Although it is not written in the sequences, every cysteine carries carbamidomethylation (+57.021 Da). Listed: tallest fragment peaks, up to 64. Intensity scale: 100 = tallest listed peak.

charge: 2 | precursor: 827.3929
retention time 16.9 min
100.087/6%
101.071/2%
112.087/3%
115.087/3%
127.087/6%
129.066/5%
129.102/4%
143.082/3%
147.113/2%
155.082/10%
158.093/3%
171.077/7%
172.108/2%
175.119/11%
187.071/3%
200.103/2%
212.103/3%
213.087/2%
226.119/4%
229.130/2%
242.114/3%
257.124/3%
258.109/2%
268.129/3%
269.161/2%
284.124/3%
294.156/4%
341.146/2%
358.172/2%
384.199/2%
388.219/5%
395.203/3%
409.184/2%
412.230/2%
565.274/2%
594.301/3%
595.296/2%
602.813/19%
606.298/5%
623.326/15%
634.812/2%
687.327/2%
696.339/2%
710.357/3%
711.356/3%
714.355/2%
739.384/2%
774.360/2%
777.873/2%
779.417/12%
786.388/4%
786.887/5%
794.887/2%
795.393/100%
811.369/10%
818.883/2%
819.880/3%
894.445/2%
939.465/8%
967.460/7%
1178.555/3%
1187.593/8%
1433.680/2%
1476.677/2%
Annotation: 175.12 (y1 +R), 687.33 (y7), 786.39 (y8 +V), 634.81 (y13²⁺), 129.07 (b2 +GA), 200.10 (b3 +A), 257.12 (b4 +G), 696.34 (b8), 811.37 (b9 +D), 967.46 (b11 +GV), 1178.56 (b14 +PGG), 158.09 (y1-NH3), 412.23 (y4-CH4SO), 623.33 (y7-CH4SO), 779.42 (y9-CH4SO), 894.45 (y10-CH4SO), 602.81 (y13-CH4SO²⁺), 101.07 (a2), 172.11 (a3), 229.13 (a4), 939.47 (a11), 795.39 (p-CH4SO²⁺), 818.88 (p-NH3²⁺), 112.09 (imm(R-NH3))
Peptide: GAAGEPGRDGVPGGPGM[Oxidation]R
Confidence: highly likely
Modifications: oxidation on M17 | Chemical formula: C66H108N24O24S | Explained intensity: 63% | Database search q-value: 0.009 | Source protein: Collagen alpha-1(III) chain (COL3A1, P02461) | Measured neutral mass: 1652.771 Da

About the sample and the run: Material from Homo sapiens was analysed. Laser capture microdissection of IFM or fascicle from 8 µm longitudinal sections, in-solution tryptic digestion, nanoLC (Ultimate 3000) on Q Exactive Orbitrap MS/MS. Recorded for this sample: material: Achilles tendon; extract: fascicle (laser capture). Proteins were digested with trypsin. Data were collected on Q Exactive.